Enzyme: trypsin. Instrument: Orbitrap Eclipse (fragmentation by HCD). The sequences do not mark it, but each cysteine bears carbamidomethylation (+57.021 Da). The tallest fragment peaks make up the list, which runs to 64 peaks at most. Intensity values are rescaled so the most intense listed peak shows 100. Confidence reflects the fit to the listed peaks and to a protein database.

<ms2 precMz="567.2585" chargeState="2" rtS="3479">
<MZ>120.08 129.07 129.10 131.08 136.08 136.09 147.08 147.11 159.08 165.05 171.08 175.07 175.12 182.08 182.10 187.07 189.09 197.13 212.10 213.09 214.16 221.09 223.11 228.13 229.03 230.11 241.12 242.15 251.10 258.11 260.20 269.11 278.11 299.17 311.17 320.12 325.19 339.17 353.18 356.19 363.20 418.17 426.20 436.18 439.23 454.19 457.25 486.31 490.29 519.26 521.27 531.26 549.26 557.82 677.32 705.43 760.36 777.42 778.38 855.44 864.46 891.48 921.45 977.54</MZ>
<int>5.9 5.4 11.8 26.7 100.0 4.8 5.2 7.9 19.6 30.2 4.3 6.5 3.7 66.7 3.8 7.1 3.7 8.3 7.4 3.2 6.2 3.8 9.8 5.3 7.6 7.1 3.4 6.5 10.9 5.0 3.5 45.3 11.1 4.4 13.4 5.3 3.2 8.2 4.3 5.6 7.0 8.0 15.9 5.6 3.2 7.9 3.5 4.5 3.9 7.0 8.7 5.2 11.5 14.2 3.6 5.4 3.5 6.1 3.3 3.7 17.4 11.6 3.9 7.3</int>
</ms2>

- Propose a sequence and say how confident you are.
  SAYGGLQTSSY
How sure: firm, 99%

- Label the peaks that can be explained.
  131.08	a2
136.08	Imm-Y
147.08	int. SS-CO
159.08	b2
171.08	int. TS-H2O
175.07	int. SS
182.08	y1
189.09	int. TS
212.10	int. QT-H2O
214.16	int. LQ-CO
221.09	int. YG
228.13	int. GGL
230.11	int. QT
242.15	int. LQ
251.10	y2-H2O
269.11	y2
278.11	int. YGG
299.17	int. GLQ
356.19	int. GGLQ
418.17	b5-H2O
436.18	b5
521.27	a6
531.26	b6-H2O
549.26	b6
677.32	b7
760.36	b8-H2O
778.38	b8